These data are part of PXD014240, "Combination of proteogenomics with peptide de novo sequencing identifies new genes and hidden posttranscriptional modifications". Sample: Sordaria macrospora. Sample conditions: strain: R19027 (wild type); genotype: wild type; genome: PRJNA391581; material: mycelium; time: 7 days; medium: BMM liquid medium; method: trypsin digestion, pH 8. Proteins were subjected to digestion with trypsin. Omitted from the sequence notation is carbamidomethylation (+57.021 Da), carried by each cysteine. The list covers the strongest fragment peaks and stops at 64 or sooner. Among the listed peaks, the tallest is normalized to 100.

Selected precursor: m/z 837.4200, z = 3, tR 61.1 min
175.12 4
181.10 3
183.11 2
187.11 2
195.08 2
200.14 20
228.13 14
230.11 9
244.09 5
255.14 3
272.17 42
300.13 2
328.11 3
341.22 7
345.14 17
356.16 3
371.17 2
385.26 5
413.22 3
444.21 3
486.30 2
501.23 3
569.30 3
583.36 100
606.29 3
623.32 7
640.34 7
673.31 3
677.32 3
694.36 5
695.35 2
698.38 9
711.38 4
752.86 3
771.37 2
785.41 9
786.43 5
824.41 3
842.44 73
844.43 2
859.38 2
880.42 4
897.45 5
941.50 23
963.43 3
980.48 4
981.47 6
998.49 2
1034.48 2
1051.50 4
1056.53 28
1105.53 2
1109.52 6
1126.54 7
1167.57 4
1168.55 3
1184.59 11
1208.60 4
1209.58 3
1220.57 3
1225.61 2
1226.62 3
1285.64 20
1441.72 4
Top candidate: NILNNAAGETAGVTQDVGSDPTLPR
Reliability: 0.99
Lower-ranked matches: none
Modifications: none
Chemical formula: C104H172N32O40
Theoretical neutral mass: 2509.2409 Da
Bonds covered: 21 of 24
Protein: DNA-directed RNA polymerase subunit (SMACR_08817, A0A8S8ZF49)
Position in protein: 65-89
Organism: Sordaria macrospora
Labelled peaks:
175.12 4 y1
181.10 3 n/a
183.11 2 n/a
187.11 2 n/a
195.08 2 n/a
200.14 20 a2
228.13 14 b2
230.11 9 internal TQ
244.09 5 internal QD
255.14 3 y2-NH3
272.17 42 y2
300.13 2 internal NNA
328.11 3 n/a
341.22 7 b3
345.14 17 internal TQD
356.16 3 n/a
371.17 2 internal NNAA
385.26 5 y3
413.22 3 internal LNNA
444.21 3 internal VTQD
486.30 2 y4
501.23 3 n/a
569.30 3 b5
583.36 100 y5
606.29 3 n/a
623.32 7 b6-NH3
640.34 7 b6
673.31 3 n/a
677.32 3 n/a
694.36 5 b7-NH3
695.35 2 n/a
698.38 9 y6
711.38 4 b7
752.86 3 n/a
771.37 2 n/a
785.41 9 y7
786.43 5 n/a
824.41 3 n/a
842.44 73 y8
844.43 2 n/a
859.38 2 n/a
880.42 4 b9-NH3
897.45 5 b9
941.50 23 y9
963.43 3 n/a
980.48 4 b10-H2O
981.47 6 b10-NH3
998.49 2 b10
1034.48 2 n/a
1051.50 4 n/a
1056.53 28 y10
1105.53 2 n/a
1109.52 6 b12-NH3
1126.54 7 b12
1167.57 4 y11-NH3
1168.55 3 n/a
1184.59 11 y11
1208.60 4 n/a
1209.58 3 n/a
1220.57 3 n/a
1225.61 2 b13
1226.62 3 b13 iso1
1285.64 20 y12
1441.72 4 y14